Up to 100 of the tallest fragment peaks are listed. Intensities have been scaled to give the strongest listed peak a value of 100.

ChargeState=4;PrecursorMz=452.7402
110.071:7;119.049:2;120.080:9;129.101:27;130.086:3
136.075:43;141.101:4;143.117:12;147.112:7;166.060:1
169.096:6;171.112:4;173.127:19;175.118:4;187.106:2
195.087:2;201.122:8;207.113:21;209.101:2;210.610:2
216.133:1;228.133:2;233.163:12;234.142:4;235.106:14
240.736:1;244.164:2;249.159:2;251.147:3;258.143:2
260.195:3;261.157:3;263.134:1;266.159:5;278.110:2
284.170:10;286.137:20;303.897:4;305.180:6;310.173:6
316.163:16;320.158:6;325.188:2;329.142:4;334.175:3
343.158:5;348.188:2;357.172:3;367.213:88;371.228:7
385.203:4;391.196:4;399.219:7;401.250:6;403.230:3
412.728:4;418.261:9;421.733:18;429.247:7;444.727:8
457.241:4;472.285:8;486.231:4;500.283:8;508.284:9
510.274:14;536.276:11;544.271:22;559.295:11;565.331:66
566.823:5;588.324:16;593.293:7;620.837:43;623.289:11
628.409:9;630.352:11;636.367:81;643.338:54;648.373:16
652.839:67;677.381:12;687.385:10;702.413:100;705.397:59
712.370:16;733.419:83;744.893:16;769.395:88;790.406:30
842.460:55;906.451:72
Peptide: GVYAIGDIIHGPM[Oxidation]LAHK - 99%
Elemental formula: C82H130N22O22S; Mass error: -7.4 ppm; Explained intensity: 39%; Bonds covered: 10 of 16; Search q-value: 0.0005; Precursor neutral mass: 1806.932 Da; Stretches of unproven order: G1-Y3, G6-D7, P12-A15
Ion assignments: 147.112 -> y1 | 284.170 -> y2 | 712.370 -> y6 | 769.395 -> y7 | 385.203 -> y7++ | 906.451 -> y8 | 510.274 -> y9++ | 566.823 -> y10++ | 652.839 -> y12++ | 744.893 -> y14++ | 320.158 -> b3 | 391.196 -> b4 | 130.086 -> y1-NH3 | 266.159 -> y2-H2O | 705.397 -> y7-CH4SO | 842.460 -> y8-CH4SO | 620.837 -> y12-CH4SO++ | 129.101 -> a2 | 286.137 -> internal IGD | 334.175 -> internal VYA | 348.188 -> internal YAI | 357.172 -> internal AIGD | 399.219 -> internal IGDI | 110.071 -> Imm-H | 136.075 -> Imm-Y

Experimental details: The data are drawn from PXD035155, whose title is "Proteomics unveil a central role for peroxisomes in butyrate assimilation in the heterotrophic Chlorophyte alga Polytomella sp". Sample source (organism): Polytomella sp. SAG 198.80. Sample details: strain: SAG 198.80; material: cells; medium: HAP medium with acetate (1 gC/L); time: exponential growth phase. Digestion enzyme: trypsin. Mass spectrometer used: Q Exactive HF.